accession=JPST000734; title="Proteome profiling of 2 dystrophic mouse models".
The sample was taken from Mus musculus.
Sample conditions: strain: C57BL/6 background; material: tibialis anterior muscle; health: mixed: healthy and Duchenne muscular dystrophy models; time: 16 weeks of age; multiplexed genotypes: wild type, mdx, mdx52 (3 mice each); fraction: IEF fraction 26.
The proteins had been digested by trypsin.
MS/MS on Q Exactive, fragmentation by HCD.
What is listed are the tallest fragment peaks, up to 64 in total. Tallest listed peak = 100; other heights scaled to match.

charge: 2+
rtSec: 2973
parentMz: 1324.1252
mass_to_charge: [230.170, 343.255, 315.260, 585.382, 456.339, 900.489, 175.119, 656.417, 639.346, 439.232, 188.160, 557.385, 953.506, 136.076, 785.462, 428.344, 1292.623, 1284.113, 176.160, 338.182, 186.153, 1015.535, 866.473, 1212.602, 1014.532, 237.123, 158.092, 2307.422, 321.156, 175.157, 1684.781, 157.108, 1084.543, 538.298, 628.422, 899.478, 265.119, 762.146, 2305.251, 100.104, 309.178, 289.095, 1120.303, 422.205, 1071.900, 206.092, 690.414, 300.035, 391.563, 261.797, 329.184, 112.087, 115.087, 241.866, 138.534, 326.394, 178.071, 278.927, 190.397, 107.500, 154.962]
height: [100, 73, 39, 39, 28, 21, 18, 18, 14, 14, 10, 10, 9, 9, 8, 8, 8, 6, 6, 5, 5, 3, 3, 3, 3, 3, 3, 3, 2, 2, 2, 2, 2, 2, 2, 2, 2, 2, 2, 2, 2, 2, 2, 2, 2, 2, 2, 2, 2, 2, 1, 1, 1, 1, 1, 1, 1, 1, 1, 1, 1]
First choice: (tmt)-LIEAEDNM(ox)NC(cam)QMSNITVTYR
Probability: 99%
Formula: C106[13C]4H180N29[15N]O39S3; Mass error: +2.6 ppm; Bonds covered: 16 of 19; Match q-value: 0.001; Protein's organism: Mus musculus
Annotated peaks: {"230.170": "intact tag", "343.255": "b1", "315.260": "a1", "585.382": "b3", "456.339": "b2", "900.489": "b6", "175.119": "y1", "656.417": "b4", "639.346": "y5", "439.232": "y3", "557.385": "a3", "953.506": "y8", "136.076": "imm. Y", "785.462": "b5", "428.344": "a2", "338.182": "y2", "1015.535": "b7+i", "866.473": "y7", "1212.602": "y10", "1014.532": "b7", "237.123": "internal TY-28", "158.092": "y1-17", "321.156": "y2-17", "157.108": "y1-18", "1084.543": "y9", "538.298": "y4", "628.422": "a4", "265.119": "internal TY", "289.095": "internal C(cam)Q", "422.205": "y3-17", "329.184": "internal NIT", "112.087": "imm. R-17"}